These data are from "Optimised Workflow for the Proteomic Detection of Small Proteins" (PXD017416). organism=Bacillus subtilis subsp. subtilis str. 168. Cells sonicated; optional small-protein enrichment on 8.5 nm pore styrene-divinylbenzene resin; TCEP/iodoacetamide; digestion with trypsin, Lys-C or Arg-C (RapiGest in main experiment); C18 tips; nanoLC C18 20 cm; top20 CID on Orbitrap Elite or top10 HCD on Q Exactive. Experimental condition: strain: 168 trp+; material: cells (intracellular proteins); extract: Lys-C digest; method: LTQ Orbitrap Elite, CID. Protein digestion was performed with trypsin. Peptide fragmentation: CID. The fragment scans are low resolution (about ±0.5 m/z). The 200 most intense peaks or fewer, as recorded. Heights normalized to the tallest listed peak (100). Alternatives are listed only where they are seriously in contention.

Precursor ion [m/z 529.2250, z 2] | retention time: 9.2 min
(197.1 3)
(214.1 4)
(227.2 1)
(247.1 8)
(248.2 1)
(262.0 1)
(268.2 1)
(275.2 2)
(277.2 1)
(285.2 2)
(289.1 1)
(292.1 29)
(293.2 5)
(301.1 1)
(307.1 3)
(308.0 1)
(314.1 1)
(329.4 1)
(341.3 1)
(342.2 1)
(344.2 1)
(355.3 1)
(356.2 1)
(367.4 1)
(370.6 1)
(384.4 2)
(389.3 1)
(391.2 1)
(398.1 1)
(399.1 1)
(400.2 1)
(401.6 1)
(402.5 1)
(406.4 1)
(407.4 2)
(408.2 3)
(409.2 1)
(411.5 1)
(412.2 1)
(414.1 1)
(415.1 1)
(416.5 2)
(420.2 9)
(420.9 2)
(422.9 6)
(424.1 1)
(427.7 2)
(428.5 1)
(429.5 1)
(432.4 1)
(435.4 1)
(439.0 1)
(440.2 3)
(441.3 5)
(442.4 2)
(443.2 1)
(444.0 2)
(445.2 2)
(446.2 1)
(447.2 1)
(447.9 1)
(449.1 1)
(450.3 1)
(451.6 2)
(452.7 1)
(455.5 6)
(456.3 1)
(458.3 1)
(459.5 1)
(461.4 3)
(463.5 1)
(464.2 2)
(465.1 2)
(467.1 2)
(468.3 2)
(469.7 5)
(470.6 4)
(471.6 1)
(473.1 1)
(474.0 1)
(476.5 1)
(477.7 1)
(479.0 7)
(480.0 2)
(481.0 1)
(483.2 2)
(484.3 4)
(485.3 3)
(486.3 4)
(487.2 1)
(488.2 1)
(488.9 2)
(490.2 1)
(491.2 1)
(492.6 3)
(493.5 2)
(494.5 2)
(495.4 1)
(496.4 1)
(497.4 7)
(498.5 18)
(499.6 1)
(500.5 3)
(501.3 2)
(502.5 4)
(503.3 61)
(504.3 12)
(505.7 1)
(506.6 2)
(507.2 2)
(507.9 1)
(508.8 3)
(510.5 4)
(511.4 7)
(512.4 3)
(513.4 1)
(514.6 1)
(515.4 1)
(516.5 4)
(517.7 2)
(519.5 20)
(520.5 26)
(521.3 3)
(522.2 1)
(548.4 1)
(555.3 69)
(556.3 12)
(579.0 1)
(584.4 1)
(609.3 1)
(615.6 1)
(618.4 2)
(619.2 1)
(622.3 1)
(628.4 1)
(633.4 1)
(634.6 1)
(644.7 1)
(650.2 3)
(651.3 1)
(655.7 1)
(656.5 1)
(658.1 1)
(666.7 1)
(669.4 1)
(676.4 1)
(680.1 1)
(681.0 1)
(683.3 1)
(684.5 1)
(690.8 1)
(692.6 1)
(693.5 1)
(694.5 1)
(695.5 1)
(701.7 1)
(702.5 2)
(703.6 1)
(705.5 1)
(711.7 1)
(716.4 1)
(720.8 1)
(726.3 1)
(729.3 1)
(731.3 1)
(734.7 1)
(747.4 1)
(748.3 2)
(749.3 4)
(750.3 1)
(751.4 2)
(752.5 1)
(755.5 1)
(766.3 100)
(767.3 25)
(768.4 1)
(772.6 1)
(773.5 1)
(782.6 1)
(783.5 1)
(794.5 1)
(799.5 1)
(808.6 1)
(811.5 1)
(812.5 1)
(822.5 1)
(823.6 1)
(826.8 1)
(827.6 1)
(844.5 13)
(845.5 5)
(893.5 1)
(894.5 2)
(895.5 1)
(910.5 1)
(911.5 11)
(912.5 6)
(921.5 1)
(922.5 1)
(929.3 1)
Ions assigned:
  307.1 y2
  408.2 y3
  555.3 y4
  766.3 y6
  292.1 b2
  503.3 b4
  751.4 b6
  911.5 b7
  748.3 y6-H2O
  749.3 y6-NH3
  275.2 b2-NH3
  486.3 b4-NH3
  520.5 prec-H2O++
  409.2 y3 iso1
  487.2 b4-NH3 iso1
  504.3 b4 iso1
  556.3 y4 iso1
  750.3 y6-NH3 iso1
  752.5 b6 iso1
  767.3 y6 iso1
  912.5 b7 iso1
Sequence: YKPNM[Oxidation]TC[Carbamidomethyl]Q
Probability: 98%
PTMs: oxidation on M5 and carbamidomethylation on C7
Error: -1.3 ppm
Cleavages seen: 5 of 7
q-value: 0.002
Organism: Bacillus subtilis
Measured neutral mass: 1056.435 Da
Peptide ends: one end was not made by the enzyme